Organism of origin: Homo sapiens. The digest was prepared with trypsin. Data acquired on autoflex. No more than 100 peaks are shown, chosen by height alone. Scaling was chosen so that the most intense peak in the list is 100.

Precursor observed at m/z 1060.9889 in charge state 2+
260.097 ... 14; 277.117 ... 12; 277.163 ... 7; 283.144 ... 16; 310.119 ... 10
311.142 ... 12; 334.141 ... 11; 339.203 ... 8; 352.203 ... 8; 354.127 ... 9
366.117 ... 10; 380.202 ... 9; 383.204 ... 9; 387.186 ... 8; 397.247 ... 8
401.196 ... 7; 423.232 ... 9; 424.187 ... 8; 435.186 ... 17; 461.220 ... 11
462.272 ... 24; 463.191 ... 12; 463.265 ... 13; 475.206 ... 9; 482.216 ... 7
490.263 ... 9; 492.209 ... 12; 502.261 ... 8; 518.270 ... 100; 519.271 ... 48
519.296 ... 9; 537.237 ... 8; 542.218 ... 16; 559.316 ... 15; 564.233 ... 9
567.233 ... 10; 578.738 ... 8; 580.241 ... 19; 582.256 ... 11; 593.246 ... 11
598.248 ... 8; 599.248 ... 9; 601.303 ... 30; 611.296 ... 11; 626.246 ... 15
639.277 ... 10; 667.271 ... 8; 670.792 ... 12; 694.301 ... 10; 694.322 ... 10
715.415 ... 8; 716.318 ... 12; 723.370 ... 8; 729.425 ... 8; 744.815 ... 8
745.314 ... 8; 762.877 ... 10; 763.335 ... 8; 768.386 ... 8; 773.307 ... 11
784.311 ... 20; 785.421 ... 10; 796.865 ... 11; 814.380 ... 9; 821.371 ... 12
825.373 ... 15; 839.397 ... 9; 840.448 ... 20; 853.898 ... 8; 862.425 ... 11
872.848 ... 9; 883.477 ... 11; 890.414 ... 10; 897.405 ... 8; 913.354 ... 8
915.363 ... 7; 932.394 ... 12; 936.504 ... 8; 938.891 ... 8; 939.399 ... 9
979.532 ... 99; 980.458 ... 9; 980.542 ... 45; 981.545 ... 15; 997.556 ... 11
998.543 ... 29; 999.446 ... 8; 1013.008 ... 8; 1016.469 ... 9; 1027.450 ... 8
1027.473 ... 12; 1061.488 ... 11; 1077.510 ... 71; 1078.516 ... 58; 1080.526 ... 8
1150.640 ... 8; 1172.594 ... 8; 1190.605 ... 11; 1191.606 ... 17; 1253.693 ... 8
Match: YFEGEFTGLPPALT[Phospho]PPAPH
How sure: 0.99
Modifications: phosphorylation on T14 | Formula: C98H138N21O30P | Calculated monoisotopic mass: 2119.9656 Da | Error: -1.1 ppm | Bond coverage: 7 of 18 | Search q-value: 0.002 | From protein: Serine/threonine-protein kinase N3 (PKN3, Q6P5Z2) | Protein positions: 847-865 | Neutral mass: 2119.963 Da | Residues whose order the peaks leave open: Y1-F2, E3-E5, T7-G8, P11-T14, P15-H19
Ions assigned: y_5+ at 518.270; y_10-H3PO4+ at 979.532; y_10+ at 1077.510; y_10+ 13C at 1078.516; y_5+ 13C at 519.271; y_10-H3PO4+ 13C at 980.542; y_6-H3PO4+ at 601.303; internal-GEFT at 435.186; y_11+ 13C at 1191.606; a_2+ at 283.144; y_10-H3PO4+ 13C2 at 981.545; b_5+ at 626.246; b_2+ at 311.142; y_11+ at 1190.605; b_6+ at 773.307; internal-FEG at 334.141; y_8-H3PO4+ at 785.421; y_9+ at 980.458; y_10-H3PO4++ at 490.263; y_11-H2O+ at 1172.594; a_5+ at 598.248; a_6+ at 745.314